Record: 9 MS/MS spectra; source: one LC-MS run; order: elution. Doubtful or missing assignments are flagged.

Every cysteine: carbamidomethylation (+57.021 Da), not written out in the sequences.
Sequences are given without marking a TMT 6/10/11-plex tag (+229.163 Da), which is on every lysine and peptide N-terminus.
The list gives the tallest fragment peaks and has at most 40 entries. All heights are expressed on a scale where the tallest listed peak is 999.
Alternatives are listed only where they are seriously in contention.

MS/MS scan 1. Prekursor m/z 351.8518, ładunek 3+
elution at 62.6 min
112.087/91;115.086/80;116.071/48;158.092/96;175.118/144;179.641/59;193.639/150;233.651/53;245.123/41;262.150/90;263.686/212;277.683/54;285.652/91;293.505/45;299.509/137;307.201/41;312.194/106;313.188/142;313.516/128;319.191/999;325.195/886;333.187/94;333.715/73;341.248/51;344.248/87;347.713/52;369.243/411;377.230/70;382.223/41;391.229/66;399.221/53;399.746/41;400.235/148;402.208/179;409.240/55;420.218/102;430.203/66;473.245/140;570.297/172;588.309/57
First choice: RPAS(ph)ASR
Confidence in the match: very high
Observed mass: 1052.534 Da | Order not shown by the fragments: P2-A3
Labelled peaks:
- Imm-R-NH3, 112.09
- y1-NH3, 158.09
- y1, 175.12
- b1++, 193.64
- b2-NH3++, 233.65
- y2-NH3, 245.12
- y2, 262.15
- b3++, 277.68
- y6-H3PO4++, 285.65
- b4-H3PO4++, 312.19
- precursor-H3PO4+++, 319.19
- y3, 333.19
- b5-H3PO4++, 347.71
- b6-H3PO4++, 391.23
- y4-H3PO4, 402.21
- y5-H3PO4, 473.25
- y6-H3PO4, 570.30

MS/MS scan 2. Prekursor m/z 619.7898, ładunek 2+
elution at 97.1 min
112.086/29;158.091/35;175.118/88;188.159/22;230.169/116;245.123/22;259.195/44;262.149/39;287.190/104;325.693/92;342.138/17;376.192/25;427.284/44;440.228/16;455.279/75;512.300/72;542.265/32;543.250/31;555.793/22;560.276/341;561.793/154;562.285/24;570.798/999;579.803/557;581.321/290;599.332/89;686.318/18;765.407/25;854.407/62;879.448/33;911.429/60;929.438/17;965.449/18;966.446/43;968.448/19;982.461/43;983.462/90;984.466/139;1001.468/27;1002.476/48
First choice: GPAGS(ph)PSNSR
Confidence in the match: very high
Observed mass: 1237.565 Da | Order not shown by the fragments: P2-A3, P6-S7
Labelled peaks:
- Imm-R-NH3, 112.09
- y1-NH3, 158.09
- y1, 175.12
- whole tag, 230.17
- y2-NH3, 245.12
- a1, 259.20
- y2, 262.15
- b1, 287.19
- y3, 376.19
- a3, 427.28
- b3, 455.28
- b4, 512.30
- y5-H2O, 542.27
- y5-NH3, 543.25
- y5, 560.28
- precursor-H3PO4++, 570.80
- b5-H3PO4, 581.32
- y7-H3PO4, 686.32
- b7-H3PO4, 765.41
- y9-H3PO4, 854.41
- b8-H3PO4, 879.45

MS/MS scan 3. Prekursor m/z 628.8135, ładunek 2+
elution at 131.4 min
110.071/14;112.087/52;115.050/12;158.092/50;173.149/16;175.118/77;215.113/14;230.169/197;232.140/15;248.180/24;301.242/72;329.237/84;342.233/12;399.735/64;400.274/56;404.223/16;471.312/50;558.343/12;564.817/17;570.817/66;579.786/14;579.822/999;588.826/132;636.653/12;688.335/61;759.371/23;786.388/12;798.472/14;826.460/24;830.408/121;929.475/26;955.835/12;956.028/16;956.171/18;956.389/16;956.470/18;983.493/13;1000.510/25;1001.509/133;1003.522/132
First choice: VAASGAS(ph)ATGR
Confidence in the match: high
Observed mass: 1255.612 Da | Order not shown by the fragments: G5-S7, A8-T9
Labelled peaks:
- Imm-R-NH3, 112.09
- y1-NH3, 158.09
- y1, 175.12
- y2-NH3, 215.11
- whole tag, 230.17
- y2, 232.14
- a1, 301.24
- b1, 329.24
- b2, 400.27
- y4, 404.22
- b3, 471.31
- b4, 558.34
- precursor-H3PO4++, 579.82
- y8-H3PO4, 688.34
- y9-H3PO4, 759.37
- b8-H3PO4, 826.46
- y10-H3PO4, 830.41

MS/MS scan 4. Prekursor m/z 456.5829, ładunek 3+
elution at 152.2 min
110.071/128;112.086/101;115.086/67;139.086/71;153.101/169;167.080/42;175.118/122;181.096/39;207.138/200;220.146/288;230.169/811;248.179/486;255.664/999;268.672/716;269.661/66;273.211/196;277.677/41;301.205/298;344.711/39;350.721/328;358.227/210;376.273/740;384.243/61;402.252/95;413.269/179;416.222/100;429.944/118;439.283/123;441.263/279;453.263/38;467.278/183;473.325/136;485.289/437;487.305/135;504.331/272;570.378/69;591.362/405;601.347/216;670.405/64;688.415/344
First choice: ATT(ph)PPSQK
Confidence in the match: very high
Observed mass: 1366.727 Da | Order not shown by the fragments: T3-P4
Labelled peaks:
- whole tag, 230.17
- a1, 273.21
- b1, 301.21
- y4++, 344.71
- y1, 376.27
- b2-H2O, 384.24
- b2, 402.25
- b3-H3PO4, 485.29
- y2-NH3, 487.31
- y2, 504.33
- y3, 591.36
- y4-H2O, 670.41
- y4, 688.42

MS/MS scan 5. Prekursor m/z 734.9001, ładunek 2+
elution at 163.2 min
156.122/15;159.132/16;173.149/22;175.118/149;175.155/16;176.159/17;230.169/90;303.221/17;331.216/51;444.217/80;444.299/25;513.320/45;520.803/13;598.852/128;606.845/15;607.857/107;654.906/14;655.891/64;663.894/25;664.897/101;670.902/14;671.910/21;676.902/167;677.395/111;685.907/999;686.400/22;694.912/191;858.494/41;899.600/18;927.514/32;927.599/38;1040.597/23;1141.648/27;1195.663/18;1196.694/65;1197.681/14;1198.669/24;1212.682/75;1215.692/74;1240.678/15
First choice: TLS(ph)GKPGDR
Confidence in the match: very high
Observed mass: 1467.786 Da | Order not shown by the fragments: G4-K5, P6-D8
Labelled peaks:
- y1, 175.12
- whole tag, 230.17
- a1, 303.22
- b1, 331.22
- y4, 444.22
- b2, 444.30
- b3-H3PO4, 513.32
- y8-H3PO4++, 520.80
- b8-H3PO4++, 598.85
- precursor-H3PO4++, 685.91
- y6, 858.49
- y7-H3PO4, 927.51
- b5-H3PO4, 927.60
- y8-H3PO4, 1040.60
- b8-H3PO4, 1196.69

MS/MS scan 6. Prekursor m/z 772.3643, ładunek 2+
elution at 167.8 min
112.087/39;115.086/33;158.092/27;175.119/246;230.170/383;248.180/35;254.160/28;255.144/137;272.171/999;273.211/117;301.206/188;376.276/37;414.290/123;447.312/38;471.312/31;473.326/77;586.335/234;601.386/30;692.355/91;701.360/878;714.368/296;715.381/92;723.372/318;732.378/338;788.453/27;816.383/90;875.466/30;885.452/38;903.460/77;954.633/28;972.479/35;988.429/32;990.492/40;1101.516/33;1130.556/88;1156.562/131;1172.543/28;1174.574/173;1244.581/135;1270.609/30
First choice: ALGDESTSTT(ph)PR
Confidence in the match: high
Observed mass: 1542.714 Da | Order not shown by the fragments: S6-T7, T9-T10
Labelled peaks:
- Imm-R-NH3, 112.09
- y1-NH3, 158.09
- y1, 175.12
- whole tag, 230.17
- y2-H2O, 254.16
- y2-NH3, 255.14
- y2, 272.17
- a1, 273.21
- b1, 301.21
- b2, 414.29
- b3, 471.31
- b4, 586.34
- b5, 715.38
- precursor-H3PO4++, 723.37
- a7, 875.47
- b7-H2O, 885.45
- b7, 903.46
- b8-H2O, 972.48
- b8, 990.49
- b10-H3PO4, 1174.57

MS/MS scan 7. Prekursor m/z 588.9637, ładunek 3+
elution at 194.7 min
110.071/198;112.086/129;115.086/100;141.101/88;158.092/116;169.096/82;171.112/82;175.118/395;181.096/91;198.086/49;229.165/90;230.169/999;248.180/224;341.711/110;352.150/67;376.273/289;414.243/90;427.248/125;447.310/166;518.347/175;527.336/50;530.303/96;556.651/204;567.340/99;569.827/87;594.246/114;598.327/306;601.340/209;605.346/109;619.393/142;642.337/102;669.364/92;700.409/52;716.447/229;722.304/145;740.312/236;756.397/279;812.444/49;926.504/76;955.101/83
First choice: GS(ph)ASQVAVSAPSPAAR
Confidence in the match: very high
Observed mass: 1763.869 Da | Order not shown by the fragments: G1-Q5, A7-V8, P11-S12, P13-A15
Labelled peaks:
- Imm-R-NH3, 112.09
- y1-NH3, 158.09
- y1, 175.12
- whole tag, 230.17
- y4, 414.24
- b3-H3PO4, 427.25
- b4-H2O, 594.25
- y6, 598.33
- b5-H3PO4, 642.34
- y7, 669.36
- b5-H2O, 722.30
- b5, 740.31
- y8, 756.40
- b7-H3PO4, 812.44
- y10, 926.50

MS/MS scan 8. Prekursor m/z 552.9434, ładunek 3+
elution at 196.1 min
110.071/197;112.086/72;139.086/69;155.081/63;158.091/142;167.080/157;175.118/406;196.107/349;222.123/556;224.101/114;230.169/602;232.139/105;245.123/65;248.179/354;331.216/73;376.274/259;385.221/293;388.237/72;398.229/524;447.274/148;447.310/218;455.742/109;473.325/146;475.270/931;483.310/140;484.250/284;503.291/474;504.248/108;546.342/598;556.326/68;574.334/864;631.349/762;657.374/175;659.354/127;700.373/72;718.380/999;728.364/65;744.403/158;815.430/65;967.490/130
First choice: TGSVT(ph)SPSGAGALSR
Confidence in the match: low
Runners-up: TGSVTS(ph)PSGAGALSR, low; TGS(ph)VTSPSGAGALSR, very low
Observed mass: 1655.808 Da
Labelled peaks (best match):
- Imm-R-NH3, 112.09
- y1-NH3, 158.09
- y1, 175.12
- whole tag, 230.17
- y2-NH3, 245.12
- b1, 331.22
- b2, 388.24
- a3, 447.27
- b3, 475.27
- y5, 503.29
- a4, 546.34
- b4-H2O, 556.33
- b4, 574.33
- y7, 631.35
- b5-H3PO4, 657.37
- y8-H2O, 700.37
- y8, 718.38
- b6-H3PO4, 744.40
- y9, 815.43

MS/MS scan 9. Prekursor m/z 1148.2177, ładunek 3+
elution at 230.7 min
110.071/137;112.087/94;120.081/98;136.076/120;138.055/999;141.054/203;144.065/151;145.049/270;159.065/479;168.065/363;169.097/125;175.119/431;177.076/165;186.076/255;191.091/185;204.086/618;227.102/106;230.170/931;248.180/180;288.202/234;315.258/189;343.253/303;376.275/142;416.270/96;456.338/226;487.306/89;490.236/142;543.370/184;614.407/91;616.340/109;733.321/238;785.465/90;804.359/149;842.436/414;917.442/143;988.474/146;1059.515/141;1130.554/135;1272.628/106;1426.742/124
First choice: SVAS(ph)TTQGGGAGLQPYGSGGGAAAAAALAGGEGGGGSR
Confidence in the match: very low
Runners-up: SVASTT(ph)QGGGAGLQPYGSGGGAAAAAALAGGEGGGGSR, very low; SVAST(ph)TQGGGAGLQPYGSGGGAAAAAALAGGEGGGGSR, very low
Observed mass: 3441.631 Da
Labelled peaks (best match):
- Imm-R-NH3, 112.09
- Imm-Y, 136.08
- y1, 175.12
- whole tag, 230.17
- b2, 416.27
- b3, 487.31
- y6, 490.24
- y9, 733.32
- y10, 804.36
- y11, 917.44
- y12, 988.47
- y13, 1059.52
- y14, 1130.55
- y16, 1272.63
- b14-H3PO4, 1426.74

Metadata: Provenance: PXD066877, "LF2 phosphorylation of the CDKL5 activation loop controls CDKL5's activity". Biological source: Chlamydomonas reinhardtii. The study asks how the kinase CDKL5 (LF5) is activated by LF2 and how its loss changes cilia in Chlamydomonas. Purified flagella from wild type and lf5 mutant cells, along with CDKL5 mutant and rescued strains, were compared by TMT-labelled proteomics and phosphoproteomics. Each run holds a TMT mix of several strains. Conditions of this sample: method: TMT 6-plex, Q Exactive Plus. For digestion, trypsin was used. How were the ions fragmented? By HCD.